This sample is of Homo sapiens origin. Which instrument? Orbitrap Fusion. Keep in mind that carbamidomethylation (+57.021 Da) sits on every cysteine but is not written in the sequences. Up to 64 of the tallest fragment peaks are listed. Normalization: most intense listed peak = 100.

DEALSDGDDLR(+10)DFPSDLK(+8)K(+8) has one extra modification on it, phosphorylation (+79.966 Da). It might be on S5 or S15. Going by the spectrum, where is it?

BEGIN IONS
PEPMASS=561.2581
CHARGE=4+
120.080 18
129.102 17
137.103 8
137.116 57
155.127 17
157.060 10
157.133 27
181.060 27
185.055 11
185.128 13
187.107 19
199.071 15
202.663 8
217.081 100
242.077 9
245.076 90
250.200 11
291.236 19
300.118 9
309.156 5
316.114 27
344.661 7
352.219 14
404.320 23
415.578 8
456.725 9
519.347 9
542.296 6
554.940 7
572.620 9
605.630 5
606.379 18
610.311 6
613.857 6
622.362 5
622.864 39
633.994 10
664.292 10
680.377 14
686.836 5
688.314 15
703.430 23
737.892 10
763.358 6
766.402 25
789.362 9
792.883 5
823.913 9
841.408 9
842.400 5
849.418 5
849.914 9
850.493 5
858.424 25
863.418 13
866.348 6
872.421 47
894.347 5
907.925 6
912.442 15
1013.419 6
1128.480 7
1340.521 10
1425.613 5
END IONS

y5 at 606.379, y10(2+) at 622.864 and y6 at 703.430: consistent with S5, not with S15. The modification sits at S5, so the peptide is DEALS(ph)DGDDLR(+10)DFPSDLK(+8)K(+8).

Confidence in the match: almost certain, 99%
Peak labels:
y1	155.127
y2	291.236
y3	404.320
y3(2+)	202.663
y4	519.347
y5	606.379
y6	703.430
y6(2+)	352.219
y7	850.493
y10(2+)	622.864
y10(3+)	415.578
y11(2+)	680.377
y12(2+)	737.892
y13(2+)	766.402
y14(2+)	823.913
b2	245.076
b3	316.114
y1-H2O	137.116
y10-H2O(2+)	613.857
y15-H3PO4(2+)	858.424
a2	217.081
int. AL-CO	157.133
int. AL	185.128
int. LK(+8)	250.200
int. PSD	300.118
int. LR(+10)DF	542.296
imm. F	120.080